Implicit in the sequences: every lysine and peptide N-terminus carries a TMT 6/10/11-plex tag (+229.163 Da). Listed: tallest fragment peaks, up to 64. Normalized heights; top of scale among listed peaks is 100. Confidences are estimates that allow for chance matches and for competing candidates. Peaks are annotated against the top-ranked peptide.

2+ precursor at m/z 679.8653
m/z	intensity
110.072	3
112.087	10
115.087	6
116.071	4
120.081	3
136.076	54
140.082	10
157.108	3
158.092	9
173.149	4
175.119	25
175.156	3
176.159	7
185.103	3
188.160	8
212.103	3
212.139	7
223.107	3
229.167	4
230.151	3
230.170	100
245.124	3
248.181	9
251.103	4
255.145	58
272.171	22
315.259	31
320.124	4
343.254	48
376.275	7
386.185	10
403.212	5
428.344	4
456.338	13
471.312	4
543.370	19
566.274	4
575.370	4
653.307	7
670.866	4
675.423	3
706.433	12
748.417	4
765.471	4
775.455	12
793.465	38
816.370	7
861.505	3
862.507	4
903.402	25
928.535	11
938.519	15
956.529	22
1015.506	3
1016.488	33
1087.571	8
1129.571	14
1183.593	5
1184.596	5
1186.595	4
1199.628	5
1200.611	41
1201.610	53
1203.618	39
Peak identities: {"cleaved tag": 230.170, "y2-NH3": 255.145, "imm(Y)": 136.076, "b1": 343.254, "b5": 793.465, "y8": 1016.488, "a1": 315.259, "y7": 903.402, "y1": 175.119, "b6": 956.529, "y2": 272.171, "b3": 543.370, "b6-H2O": 938.519, "b2": 456.338, "b4": 706.433, "b5-H2O": 775.455, "a6": 928.535, "y3-NH3": 386.185, "imm(R-NH3)": 112.087, "y1-NH3": 158.092, "b7": 1087.571, "y6": 816.370, "y5": 653.307, "y3": 403.212, "precursor-H2O++": 670.866, "internal SY": 251.103, "y4": 566.274, "a5": 765.471, "a2": 428.344, "internal SY-CO": 223.107, "y1-H2O": 157.108}
Rank 1: LISYSYMPR, probability 0.99
Intensity explained: 69%; Bonds covered: 8 of 8

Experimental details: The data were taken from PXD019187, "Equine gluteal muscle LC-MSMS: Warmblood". The sample derives from Equus caballus. Snap-frozen gluteal muscle in RIPA buffer; FASP trypsin digest; C18 desalting; TMT10 labelling, pooled; OFFGEL fractionation into 12 fractions; EASY-nLC 1200 C18 nano-LC; Q Exactive HF-X, top 20 HCD. Digestion protease: trypsin.